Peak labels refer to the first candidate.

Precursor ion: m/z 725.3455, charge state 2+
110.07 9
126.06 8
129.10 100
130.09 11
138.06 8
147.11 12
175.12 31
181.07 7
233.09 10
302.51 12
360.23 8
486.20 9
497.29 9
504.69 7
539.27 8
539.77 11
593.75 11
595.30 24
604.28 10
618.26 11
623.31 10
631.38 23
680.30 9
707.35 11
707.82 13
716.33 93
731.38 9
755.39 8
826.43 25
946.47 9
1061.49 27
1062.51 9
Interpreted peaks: 147.11 y1+ | 360.23 y3+ | 497.29 y4+ | 731.38 y6+ | 946.47 y8+ | 1061.49 y9+ | 595.30 y10++ | 618.26 b5+ | 129.10 y1-H2O+ | 130.09 y1-NH3+ | 486.20 b4-H2O+ | 593.75 b10-H2O++ | 233.09 a2+ | 716.33 p-H2O++ | 110.07 imm. H
Top candidate: EMKDNTFSHNVK
P(correct): 0.99
Alternatives: none
Mods: none; Molecular formula: C61H96N18O21S; Calculated monoisotopic mass: 1448.6718 Da; Precursor error: +3.2 ppm; Intensity explained: 63%; Bond coverage: 8 of 11; Protein's organism: Nasonia vitripennis; Residues the ladder does not order: E1-M2, F7-S8, N10-V11

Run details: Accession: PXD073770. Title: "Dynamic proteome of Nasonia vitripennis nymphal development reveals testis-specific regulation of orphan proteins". This sample is of Nasonia vitripennis origin. Digestion of the proteins employed trypsin. Spectrometer: Q Exactive HF.